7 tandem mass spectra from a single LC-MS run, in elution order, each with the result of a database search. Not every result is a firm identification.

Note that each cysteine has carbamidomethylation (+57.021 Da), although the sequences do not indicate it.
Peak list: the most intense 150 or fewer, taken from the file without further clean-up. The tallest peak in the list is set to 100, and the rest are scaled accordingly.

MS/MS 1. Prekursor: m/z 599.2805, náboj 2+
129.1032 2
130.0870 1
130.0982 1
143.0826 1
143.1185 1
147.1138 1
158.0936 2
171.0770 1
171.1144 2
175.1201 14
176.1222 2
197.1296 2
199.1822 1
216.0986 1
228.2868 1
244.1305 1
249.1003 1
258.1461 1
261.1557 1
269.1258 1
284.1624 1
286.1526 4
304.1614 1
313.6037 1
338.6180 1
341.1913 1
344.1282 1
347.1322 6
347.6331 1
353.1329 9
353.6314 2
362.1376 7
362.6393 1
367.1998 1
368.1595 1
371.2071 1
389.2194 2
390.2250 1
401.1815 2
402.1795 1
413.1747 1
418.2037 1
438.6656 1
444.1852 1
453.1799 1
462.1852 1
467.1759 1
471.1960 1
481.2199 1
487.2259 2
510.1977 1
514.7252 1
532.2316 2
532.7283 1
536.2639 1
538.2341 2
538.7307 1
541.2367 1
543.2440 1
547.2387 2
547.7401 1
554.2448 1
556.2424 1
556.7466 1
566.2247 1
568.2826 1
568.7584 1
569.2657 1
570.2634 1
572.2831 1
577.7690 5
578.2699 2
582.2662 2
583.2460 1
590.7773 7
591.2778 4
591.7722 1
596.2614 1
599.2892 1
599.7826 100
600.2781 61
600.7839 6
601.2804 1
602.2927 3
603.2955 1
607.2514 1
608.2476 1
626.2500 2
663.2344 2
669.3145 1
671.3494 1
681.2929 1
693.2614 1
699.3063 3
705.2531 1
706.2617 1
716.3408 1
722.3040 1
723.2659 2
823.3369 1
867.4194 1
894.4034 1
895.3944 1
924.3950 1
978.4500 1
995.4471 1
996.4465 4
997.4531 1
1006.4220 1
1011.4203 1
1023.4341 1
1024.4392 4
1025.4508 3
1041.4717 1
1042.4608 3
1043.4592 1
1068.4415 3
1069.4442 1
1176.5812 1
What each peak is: no assignments
Putative IDs: unknown

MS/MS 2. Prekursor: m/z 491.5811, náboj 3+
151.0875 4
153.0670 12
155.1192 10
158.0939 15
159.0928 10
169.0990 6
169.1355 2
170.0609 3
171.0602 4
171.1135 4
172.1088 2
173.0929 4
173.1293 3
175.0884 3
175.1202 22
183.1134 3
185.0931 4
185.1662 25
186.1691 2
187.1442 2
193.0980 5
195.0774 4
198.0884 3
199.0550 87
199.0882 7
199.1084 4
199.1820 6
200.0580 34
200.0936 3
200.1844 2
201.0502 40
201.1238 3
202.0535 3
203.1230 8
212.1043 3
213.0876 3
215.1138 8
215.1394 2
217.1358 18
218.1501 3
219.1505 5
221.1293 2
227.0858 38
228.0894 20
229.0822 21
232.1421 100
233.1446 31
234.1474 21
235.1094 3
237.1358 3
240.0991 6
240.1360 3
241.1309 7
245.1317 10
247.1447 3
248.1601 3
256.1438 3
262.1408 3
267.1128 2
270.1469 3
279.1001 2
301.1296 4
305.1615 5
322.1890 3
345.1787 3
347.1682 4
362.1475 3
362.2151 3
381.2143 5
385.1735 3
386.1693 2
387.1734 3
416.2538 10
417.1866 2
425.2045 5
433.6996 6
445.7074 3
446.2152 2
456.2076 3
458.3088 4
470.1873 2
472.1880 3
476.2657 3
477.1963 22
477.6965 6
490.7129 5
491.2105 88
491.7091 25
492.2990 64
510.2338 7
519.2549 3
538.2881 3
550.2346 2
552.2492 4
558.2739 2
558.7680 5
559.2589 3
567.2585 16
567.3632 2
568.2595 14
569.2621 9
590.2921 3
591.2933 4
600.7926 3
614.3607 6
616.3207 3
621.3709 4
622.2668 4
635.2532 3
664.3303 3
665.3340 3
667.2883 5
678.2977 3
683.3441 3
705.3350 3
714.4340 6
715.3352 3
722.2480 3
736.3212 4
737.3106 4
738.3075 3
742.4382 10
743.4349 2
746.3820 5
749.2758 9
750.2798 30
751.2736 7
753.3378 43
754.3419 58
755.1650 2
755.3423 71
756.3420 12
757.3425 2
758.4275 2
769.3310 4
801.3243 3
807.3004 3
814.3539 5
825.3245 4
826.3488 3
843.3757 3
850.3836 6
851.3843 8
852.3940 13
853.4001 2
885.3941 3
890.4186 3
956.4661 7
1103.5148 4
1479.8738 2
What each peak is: no assignments
Putative IDs: unidentified

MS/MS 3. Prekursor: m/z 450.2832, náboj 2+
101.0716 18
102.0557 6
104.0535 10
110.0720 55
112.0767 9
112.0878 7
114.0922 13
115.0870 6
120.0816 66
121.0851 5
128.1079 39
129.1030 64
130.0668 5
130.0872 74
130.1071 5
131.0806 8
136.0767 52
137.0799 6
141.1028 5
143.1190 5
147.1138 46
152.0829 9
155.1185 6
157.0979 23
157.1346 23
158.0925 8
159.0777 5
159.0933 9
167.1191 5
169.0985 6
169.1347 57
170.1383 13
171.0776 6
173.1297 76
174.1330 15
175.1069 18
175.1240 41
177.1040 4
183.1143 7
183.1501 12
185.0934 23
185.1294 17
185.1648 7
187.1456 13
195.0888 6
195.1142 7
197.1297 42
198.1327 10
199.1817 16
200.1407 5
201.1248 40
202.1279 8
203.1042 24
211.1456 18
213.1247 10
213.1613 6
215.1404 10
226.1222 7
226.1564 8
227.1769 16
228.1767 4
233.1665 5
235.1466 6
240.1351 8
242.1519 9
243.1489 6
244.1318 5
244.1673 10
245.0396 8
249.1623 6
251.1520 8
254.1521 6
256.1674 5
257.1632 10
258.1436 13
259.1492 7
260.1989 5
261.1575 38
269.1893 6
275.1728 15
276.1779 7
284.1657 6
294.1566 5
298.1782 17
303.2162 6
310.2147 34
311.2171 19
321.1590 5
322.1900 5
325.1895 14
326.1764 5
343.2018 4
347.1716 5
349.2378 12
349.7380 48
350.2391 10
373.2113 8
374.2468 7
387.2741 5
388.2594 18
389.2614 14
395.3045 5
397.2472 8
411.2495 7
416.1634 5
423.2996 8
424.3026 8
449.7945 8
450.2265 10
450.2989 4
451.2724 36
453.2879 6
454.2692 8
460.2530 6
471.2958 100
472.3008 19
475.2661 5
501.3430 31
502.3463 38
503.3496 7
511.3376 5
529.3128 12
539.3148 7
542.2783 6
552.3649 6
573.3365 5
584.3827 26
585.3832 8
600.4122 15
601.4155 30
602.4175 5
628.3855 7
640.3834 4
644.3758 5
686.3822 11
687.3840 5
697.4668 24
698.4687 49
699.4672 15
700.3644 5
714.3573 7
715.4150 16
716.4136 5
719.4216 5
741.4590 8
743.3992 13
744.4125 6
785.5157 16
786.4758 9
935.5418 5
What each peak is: 147.1138 (y1+ +K) | 261.1575 (y2+ +N) | 374.2468 (y3+ +L) | 471.2958 (y4+ +P) | 584.3827 (y5+ +I) | 697.4668 (y6+ +I) | 349.2378 (y6++) | 203.1042 (b2+ +TT) | 129.1030 (y1-H2O+) | 130.0872 (y1-NH3+) | 243.1489 (y2-H2O+) | 244.1318 (y2-NH3+) | 453.2879 (y4-H2O+) | 454.2692 (y4-NH3+) | 185.0934 (b2-H2O+) | 298.1782 (b3-H2O+) | 175.1069 (a2+) | 325.1895 (internal-PLN) | 130.1071 (y1-H2O+ isotope) | 472.3008 (y4+ isotope) | 585.3832 (y5+ isotope)
Putative IDs:
* TTIIPLNK	0.95
Mods: none | Protein match: Structural maintenance of chromosomes protein (A0A8R1WFR0)
Further peaks fit a co-eluting peptide: ISPVLLQK/2 at m/z 449.30, with 201.1248 (b2+) | 275.1728 (y2+) | 388.2594 (y3+) | 397.2472 (b4+) | 501.3430 (y4+) | 600.4122 (y5+)

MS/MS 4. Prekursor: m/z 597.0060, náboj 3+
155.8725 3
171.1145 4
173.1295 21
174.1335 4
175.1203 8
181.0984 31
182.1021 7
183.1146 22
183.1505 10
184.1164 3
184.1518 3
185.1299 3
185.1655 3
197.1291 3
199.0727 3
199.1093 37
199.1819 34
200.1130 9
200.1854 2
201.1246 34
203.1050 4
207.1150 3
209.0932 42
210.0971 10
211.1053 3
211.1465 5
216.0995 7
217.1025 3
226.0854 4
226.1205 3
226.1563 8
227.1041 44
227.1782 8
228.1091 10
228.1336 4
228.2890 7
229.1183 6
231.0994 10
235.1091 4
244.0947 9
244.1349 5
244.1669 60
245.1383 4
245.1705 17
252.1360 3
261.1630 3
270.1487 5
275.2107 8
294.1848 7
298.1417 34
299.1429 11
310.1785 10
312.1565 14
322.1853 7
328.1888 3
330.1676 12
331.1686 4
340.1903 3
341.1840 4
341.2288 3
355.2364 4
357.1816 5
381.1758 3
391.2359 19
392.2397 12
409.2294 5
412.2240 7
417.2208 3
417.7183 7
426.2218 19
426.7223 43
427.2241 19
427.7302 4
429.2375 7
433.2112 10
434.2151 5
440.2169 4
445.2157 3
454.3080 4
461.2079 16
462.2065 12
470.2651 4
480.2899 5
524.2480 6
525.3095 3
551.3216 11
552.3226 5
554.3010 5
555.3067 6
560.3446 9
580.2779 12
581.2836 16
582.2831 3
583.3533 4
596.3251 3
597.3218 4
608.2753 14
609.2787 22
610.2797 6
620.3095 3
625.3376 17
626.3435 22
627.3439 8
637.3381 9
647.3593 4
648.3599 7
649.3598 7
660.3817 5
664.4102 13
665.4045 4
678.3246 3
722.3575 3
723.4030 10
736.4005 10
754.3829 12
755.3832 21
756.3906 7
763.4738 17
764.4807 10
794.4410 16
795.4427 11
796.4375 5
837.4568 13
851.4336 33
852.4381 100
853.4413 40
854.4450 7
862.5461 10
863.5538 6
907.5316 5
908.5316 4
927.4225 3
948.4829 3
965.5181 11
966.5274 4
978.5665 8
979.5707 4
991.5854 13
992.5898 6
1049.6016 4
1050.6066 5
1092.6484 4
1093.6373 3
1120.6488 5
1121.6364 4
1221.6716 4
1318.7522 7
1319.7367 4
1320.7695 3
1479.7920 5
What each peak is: no assignments
Putative IDs: none found
Part of the spectrum fits: VTEVVLAAVYK/2 at m/z 596.36, with 201.1246 (b2+) | 310.1785 (y2+) | 330.1676 (b3+) | 429.2375 (b4+) | 551.3216 (y5+) | 763.4738 (y7+) | 991.5854 (y9+)

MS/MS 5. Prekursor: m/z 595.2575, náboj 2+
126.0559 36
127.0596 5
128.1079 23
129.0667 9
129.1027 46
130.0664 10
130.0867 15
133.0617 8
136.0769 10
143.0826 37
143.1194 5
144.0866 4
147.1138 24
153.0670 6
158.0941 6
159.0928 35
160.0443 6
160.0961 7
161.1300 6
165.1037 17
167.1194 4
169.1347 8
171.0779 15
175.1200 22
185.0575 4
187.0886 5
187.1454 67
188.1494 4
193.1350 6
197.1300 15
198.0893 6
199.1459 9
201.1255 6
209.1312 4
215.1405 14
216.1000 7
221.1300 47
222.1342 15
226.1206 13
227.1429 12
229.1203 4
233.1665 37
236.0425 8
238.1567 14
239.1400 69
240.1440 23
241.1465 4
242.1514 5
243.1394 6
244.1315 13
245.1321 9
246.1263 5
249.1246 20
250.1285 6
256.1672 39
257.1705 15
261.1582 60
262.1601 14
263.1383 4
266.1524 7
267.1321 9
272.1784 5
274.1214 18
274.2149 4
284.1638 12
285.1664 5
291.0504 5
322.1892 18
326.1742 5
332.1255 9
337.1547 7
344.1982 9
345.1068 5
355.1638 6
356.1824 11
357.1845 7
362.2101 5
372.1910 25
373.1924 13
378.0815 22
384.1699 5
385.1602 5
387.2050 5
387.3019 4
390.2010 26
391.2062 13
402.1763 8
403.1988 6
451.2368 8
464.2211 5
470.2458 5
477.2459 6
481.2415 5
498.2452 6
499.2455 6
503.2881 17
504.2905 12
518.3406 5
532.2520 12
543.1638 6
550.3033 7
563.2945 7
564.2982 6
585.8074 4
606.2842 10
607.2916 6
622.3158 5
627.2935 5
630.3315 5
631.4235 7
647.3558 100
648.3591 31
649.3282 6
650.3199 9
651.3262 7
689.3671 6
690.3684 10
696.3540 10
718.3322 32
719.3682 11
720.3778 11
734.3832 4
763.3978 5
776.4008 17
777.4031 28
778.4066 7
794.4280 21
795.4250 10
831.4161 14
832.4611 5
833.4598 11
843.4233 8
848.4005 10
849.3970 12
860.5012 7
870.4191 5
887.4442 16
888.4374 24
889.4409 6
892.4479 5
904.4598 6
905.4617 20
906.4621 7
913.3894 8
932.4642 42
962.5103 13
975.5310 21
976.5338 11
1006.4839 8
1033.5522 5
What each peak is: no assignments
Putative IDs: unknown

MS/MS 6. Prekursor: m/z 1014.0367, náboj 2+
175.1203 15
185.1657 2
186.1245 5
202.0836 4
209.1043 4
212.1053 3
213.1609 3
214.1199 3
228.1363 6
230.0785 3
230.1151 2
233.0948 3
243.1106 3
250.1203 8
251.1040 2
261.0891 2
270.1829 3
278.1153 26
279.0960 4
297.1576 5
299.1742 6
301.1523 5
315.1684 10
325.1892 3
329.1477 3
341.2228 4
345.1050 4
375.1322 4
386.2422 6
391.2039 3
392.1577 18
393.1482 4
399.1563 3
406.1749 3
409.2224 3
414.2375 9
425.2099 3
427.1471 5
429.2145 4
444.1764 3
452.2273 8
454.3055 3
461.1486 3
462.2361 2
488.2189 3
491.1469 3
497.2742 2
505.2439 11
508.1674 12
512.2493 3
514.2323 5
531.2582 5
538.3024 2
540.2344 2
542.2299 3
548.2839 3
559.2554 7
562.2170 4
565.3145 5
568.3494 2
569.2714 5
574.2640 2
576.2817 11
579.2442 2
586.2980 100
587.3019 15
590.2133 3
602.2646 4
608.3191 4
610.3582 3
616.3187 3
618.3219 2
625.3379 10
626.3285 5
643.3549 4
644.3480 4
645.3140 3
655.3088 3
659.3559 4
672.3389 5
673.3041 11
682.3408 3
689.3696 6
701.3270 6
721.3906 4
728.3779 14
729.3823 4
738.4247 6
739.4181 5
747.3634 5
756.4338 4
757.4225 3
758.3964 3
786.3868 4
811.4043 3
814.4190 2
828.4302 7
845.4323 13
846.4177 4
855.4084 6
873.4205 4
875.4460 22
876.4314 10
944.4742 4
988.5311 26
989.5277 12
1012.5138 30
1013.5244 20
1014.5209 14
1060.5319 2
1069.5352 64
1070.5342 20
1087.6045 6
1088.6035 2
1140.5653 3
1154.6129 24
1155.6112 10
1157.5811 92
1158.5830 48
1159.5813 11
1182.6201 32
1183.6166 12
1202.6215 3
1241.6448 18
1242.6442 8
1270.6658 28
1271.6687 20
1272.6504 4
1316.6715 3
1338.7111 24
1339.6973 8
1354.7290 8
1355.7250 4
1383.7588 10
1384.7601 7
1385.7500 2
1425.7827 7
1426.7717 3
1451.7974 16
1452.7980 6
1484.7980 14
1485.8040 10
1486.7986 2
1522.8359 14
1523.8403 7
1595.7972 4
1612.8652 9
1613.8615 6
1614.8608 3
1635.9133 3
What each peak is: no assignments
Putative IDs: none found

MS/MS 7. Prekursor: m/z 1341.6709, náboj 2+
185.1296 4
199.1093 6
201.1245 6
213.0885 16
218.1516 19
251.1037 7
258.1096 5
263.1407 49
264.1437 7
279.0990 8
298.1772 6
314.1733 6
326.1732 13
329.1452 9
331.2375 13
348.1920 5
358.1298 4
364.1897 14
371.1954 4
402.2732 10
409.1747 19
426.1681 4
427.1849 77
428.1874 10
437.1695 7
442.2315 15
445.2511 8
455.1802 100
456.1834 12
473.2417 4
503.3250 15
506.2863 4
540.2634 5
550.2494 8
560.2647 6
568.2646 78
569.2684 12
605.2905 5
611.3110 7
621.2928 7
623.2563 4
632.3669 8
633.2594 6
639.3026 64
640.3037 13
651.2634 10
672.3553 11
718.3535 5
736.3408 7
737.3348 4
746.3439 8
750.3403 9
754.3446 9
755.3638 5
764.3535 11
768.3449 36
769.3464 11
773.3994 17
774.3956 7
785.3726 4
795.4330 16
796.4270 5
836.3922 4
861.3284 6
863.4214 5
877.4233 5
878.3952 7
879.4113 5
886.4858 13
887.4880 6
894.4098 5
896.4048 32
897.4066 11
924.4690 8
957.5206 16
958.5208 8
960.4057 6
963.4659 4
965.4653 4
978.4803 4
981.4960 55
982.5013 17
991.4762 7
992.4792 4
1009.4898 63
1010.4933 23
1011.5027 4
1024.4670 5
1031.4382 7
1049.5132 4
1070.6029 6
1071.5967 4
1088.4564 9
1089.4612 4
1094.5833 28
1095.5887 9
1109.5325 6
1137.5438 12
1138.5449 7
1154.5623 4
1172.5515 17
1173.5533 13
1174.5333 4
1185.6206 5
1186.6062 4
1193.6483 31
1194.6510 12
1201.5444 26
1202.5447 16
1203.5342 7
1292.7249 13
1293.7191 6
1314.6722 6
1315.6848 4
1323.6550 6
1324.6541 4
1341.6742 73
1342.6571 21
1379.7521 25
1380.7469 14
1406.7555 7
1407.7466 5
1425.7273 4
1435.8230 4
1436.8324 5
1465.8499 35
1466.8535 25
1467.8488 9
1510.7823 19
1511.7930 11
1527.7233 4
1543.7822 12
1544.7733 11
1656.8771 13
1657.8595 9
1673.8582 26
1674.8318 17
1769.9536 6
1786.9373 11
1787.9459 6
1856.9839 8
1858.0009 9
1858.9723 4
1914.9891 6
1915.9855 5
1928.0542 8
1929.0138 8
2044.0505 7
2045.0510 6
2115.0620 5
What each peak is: no assignments
Putative IDs: unidentified

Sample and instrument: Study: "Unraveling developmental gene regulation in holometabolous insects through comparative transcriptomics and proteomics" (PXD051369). Material from Bombyx mori was analysed. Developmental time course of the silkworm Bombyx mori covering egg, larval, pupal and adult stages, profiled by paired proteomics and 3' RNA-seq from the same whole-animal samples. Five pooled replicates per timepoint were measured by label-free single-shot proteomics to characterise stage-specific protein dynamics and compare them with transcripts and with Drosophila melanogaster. Sample conditions: material: whole animal; time: egg, freshly laid (white); stage: egg. The protease used was trypsin. Instrument: Orbitrap Exploris 480 (fragmentation by HCD).